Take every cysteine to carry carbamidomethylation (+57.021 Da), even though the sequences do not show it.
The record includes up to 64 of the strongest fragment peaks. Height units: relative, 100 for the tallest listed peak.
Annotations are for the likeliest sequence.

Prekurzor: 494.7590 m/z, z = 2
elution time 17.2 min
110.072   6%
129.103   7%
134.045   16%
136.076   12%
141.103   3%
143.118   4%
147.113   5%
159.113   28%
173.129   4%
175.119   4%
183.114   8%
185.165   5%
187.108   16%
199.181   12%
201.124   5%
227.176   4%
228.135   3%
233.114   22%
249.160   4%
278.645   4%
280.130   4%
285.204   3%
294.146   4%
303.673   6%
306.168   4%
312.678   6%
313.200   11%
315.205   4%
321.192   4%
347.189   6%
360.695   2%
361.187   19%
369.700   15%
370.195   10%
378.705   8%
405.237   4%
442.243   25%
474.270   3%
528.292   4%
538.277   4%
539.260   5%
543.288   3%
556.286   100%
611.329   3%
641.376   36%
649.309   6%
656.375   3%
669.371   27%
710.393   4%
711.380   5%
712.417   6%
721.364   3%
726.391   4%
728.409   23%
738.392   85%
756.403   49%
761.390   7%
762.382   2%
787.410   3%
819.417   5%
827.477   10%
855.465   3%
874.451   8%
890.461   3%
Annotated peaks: y1 +D (134.045), y2 +V (233.114), b3 +RGV (313.200), b4 +E (442.243), b5 +N (556.286), b5^2 (278.645), b6 +I (669.371), b7 +S (756.403), b7^2 (378.705), b8 +V (855.465), b5-18 (538.277), b5-17 (539.260), b7-18 (738.392), b7-18^2 (369.700), b7-17^2 (370.195), a3 (285.204), a5 (528.292), a6 (641.376), a7 (728.409), a8 (827.477), internal-SV-28 (159.113), internal-IS-28 (173.129), internal-IS-18 (183.114), internal-SV (187.108), internal-IS (201.124), internal-NI (228.135)
Best match: RGVENISVD (0.99)
Mods: none; Formula: C40H69N13O16; Calculated monoisotopic mass: 987.4985 Da; Precursor mass error: +5.0 ppm; Explained intensity: 73%; Bond coverage: 6 of 8; Taxon: Homo sapiens; Measured neutral mass: 987.503 Da; Termini: one end was not made by the enzyme; Stretches of unproven order: R1-V3

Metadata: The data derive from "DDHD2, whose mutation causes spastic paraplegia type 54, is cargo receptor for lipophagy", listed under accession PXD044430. Taxon: Homo sapiens. 293T cells transfected with FLAG-DDHD2, treated 24 h with oleic acid, lysed in NP-40; anti-FLAG immunoprecipitation, FLAG peptide elution; LC-MS/MS on Orbitrap Fusion Lumos. Sample details: strain: 293T; material: cell lysate; genotype: FLAG-DDHD2 overexpression; treatment: oleic acid; extract: anti-FLAG immunoprecipitation. Proteins were proteolysed with trypsin. Acquisition details: instrument Orbitrap Fusion Lumos, fragmentation HCD.